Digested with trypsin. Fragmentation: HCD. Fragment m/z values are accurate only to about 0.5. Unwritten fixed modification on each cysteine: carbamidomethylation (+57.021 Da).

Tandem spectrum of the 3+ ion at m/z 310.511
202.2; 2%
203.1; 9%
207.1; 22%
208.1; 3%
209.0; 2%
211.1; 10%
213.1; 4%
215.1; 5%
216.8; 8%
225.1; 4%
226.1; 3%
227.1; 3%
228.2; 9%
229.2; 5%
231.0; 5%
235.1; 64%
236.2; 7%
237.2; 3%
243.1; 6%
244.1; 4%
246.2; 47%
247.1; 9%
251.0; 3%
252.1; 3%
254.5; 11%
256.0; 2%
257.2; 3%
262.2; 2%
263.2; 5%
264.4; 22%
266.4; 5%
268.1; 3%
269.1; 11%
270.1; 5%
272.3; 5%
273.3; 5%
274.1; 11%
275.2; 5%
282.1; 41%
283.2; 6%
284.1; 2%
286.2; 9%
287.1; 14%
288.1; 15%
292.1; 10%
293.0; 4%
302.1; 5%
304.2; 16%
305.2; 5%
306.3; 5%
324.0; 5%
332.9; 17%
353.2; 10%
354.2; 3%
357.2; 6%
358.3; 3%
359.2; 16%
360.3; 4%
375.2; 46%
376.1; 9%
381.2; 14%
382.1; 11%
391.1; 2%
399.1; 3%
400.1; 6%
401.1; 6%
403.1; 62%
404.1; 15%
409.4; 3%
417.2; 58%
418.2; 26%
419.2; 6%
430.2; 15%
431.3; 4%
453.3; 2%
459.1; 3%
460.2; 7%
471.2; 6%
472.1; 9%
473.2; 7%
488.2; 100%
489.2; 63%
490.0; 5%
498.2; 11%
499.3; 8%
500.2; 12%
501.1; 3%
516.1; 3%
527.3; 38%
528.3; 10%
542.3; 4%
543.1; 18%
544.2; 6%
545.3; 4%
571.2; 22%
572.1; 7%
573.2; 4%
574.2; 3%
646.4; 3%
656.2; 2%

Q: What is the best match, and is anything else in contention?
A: [Gln->pyro-Glu]-QGPHPAIVK
Est. probability: 99%

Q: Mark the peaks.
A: 246.2 y2, 359.2 y3, 430.2 y4, 527.3 y5, 264.4 y5 2+, 332.9 y6 2+, 381.2 y7 2+, 403.1 b4, 500.2 b5, 571.2 b6, 286.2 b6 2+, 360.3 y3 13C, 404.1 b4 13C, 431.3 y4 13C, 501.1 b5 13C, 528.3 y5 13C, 572.1 b6 13C